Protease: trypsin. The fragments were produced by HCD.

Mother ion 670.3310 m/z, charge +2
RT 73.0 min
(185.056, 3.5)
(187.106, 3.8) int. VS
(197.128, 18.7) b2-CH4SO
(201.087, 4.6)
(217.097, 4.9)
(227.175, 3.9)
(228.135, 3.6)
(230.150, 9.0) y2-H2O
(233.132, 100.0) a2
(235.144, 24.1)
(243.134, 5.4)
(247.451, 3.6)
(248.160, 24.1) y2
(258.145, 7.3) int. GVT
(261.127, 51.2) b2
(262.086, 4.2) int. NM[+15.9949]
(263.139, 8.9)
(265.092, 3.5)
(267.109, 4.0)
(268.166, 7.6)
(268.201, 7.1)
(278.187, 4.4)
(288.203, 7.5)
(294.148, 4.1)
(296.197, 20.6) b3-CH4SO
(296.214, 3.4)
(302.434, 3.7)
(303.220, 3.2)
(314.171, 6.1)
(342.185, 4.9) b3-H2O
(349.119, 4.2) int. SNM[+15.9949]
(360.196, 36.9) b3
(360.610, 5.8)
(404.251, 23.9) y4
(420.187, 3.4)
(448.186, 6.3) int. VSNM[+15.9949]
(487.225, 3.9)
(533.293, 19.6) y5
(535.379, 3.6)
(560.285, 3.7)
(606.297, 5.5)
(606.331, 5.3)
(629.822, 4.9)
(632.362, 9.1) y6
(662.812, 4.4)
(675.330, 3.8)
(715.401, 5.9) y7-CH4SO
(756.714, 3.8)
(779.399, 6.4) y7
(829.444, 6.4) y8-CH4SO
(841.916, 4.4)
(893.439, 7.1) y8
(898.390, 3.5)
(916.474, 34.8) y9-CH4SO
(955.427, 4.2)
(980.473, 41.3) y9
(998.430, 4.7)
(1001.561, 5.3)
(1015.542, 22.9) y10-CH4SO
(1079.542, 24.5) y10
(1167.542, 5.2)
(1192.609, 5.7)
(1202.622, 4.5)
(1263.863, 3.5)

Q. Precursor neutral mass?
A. Result 1338.647 Da; calc: (m/z − 1.00728) × 2.

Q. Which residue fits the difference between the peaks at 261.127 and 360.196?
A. For a gap of 99.069, the match is valine (V), with residue mass 99.068.

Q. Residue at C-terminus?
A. Lysine, K.

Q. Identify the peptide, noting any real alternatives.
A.
1) M[+15.9949]LVSNM[+15.9949]VEGVTK (99%)

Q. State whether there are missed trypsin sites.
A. None were missed.

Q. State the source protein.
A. Large ribosomal subunit protein uL6 (rplF, Q8KAI6), residues 70 to 81.

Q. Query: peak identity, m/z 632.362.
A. m/z 632.362 = y6; the last 6 residues (VEGVTK), charge 1+.